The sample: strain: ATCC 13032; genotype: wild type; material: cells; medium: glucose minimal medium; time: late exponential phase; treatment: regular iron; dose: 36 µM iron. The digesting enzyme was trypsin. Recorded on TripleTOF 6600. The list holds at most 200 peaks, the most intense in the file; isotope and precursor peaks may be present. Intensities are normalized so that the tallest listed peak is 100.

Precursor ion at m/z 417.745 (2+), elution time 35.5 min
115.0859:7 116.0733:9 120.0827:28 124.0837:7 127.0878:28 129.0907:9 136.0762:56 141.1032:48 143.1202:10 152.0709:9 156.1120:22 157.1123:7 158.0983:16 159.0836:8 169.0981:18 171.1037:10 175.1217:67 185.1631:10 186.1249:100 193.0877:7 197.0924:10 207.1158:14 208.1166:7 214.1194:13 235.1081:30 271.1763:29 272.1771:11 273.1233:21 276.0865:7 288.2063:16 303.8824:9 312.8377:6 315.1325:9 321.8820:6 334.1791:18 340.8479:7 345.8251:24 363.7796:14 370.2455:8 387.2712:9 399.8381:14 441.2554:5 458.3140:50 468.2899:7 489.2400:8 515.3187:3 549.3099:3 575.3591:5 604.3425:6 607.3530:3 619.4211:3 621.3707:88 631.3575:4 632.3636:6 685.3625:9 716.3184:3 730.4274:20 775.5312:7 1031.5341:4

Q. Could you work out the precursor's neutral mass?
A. By the relation M = (m/z − 1.00728) × 2, M is 833.475 Da.

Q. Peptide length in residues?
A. The peptide has 7 residues.

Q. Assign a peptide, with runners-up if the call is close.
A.
1) NVYAVIR: 99%

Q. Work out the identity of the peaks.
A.
immonium Y	136.0762
y1	175.1217
a2	186.1249
b2-NH3	197.0924
internal-YA-CO	207.1158
b2	214.1194
internal-YA	235.1081
y2-NH3	271.1763
y2-NH3 isotope	272.1771
y2	288.2063
internal-VYA	334.1791
y3-NH3	370.2455
y3	387.2712
y4	458.3140
y5-NH3	604.3425
y5	621.3707

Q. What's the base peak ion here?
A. m/z 186.1249 is a2: the first 2 residues (NV), charge 1+, minus CO.

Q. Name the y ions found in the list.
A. y1, y2, y3, y4 and y5.